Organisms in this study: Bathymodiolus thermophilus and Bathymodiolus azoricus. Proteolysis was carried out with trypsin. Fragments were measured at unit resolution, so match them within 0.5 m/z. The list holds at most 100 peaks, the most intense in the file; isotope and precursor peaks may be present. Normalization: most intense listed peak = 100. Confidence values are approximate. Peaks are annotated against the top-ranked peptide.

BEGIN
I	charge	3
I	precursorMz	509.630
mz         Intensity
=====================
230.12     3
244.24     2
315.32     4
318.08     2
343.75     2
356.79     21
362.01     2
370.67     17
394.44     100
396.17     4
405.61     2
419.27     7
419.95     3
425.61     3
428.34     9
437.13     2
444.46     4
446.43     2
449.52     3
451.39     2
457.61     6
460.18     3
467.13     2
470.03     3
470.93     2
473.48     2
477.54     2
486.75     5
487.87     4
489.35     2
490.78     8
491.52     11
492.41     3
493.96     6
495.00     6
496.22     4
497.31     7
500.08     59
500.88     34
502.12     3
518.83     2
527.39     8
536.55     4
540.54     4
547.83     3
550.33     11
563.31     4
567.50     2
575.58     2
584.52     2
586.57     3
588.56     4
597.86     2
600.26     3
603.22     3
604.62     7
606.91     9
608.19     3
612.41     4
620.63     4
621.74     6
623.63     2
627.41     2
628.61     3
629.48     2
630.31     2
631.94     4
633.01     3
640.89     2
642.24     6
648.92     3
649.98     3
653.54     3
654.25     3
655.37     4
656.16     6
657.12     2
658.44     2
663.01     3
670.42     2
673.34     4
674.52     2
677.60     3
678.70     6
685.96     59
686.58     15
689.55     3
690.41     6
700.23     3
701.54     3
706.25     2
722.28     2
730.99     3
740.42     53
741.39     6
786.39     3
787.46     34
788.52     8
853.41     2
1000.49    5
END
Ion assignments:
y2 +PK: 244.24
y3 +A: 315.32
y4 +I: 428.34
y5 +V: 527.39
y6 +Y: 690.41
y7 +P: 787.46
y7++: 394.44
y12++: 685.96
b6: 627.41
b7 +L: 740.42
b7++: 370.67
b9 +PY: 1000.49
b10++ +V: 550.33
b11++ +I: 606.91
b7 iso1: 741.39
y7 iso1: 788.52
Peptide: GVYLHGLPYVIAPK, probability 99%
Elemental formula: C75H115N17O17 | Explained intensity: 45% | Residues the ladder does not order: G1-V2, Y3-G6, P13-K14